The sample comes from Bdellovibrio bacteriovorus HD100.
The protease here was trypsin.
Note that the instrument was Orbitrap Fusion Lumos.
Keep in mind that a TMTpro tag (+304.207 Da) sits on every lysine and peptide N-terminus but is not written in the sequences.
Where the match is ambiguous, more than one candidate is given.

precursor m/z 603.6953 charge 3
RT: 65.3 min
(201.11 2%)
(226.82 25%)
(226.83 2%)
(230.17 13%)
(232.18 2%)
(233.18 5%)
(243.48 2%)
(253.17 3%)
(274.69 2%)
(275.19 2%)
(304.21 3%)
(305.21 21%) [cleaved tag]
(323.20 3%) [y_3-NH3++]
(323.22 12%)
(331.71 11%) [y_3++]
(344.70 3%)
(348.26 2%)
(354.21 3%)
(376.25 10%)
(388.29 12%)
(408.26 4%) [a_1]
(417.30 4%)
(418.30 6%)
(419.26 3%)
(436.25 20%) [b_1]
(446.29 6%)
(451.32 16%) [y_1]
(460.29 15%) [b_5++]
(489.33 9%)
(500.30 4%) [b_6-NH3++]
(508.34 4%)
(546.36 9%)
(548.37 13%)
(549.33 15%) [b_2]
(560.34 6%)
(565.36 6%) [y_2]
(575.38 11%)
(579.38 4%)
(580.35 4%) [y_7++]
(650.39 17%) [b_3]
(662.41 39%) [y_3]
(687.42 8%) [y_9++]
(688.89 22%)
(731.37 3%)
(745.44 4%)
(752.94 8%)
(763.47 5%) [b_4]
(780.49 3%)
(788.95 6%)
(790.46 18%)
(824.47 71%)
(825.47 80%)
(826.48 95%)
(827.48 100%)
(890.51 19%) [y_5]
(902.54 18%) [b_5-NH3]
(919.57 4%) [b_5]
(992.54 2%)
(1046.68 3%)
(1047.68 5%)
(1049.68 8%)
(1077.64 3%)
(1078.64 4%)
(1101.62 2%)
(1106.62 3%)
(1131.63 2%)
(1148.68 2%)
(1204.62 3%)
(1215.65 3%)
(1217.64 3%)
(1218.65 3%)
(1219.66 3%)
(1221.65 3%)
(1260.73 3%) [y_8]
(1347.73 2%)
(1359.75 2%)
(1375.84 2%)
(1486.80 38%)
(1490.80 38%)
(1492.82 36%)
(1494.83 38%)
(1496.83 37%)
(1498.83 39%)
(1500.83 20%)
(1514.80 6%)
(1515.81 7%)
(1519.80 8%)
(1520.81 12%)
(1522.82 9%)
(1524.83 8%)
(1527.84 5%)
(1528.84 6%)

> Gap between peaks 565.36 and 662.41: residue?
A difference of 97.05 is observed; it matches proline (P), residue mass 97.05.

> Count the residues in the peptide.
It has 10 residues.

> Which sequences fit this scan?
MITLRPMPNK (99%)

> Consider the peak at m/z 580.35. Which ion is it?
m/z 580.35: y_7++, the last 7 residues (LRPMPNK), charge 2+.

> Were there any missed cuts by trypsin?
There are none.